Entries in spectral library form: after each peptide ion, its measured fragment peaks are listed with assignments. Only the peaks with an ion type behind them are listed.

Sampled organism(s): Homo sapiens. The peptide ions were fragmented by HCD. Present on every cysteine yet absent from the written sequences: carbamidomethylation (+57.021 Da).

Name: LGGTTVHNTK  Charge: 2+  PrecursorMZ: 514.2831
110.07|13 = imm H; 129.10|100 = y1-H2O; 130.09|41 = y1-NH3; 143.12|14 = a2; 147.11|52 = y1
171.11|39 = b2; 200.14|34 = a3; 216.10|13 = internal NT; 228.14|20 = b3; 237.14|9 = internal VH
248.16|14 = y2; 252.11|44 = internal HN; 338.19|13 = internal TVH; 345.18|12 = y3-NH3; 362.20|57 = y3
482.24|15 = y4-NH3; 499.27|95 = y4; 598.33|45 = y5; 699.39|57 = y6; 857.45|16 = y8
914.47|43 = y9
Match confidence: firm

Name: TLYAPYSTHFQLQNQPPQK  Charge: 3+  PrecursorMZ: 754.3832
187.14|100 = a2; 207.11|4 = internal YA-CO; 215.14|39 = b2; 235.11|2 = internal YA; 323.17|2 = internal QPP
372.22|9 = y3; 378.20|26 = b3; 451.27|4 = y4-H2O; 469.28|49 = y4; 711.38|4 = y6
733.37|3 = y12++; 776.89|5 = y13++; 906.95|53 = y15++; 907.46|68 = y15++ iso1; 933.97|4 = y16-NH3++
942.47|21 = y16++; 952.53|5 = y8; 1024.00|29 = y17++; 1080.58|10 = y9; 1227.65|3 = y10
1715.82|4 = y14
Match confidence: firm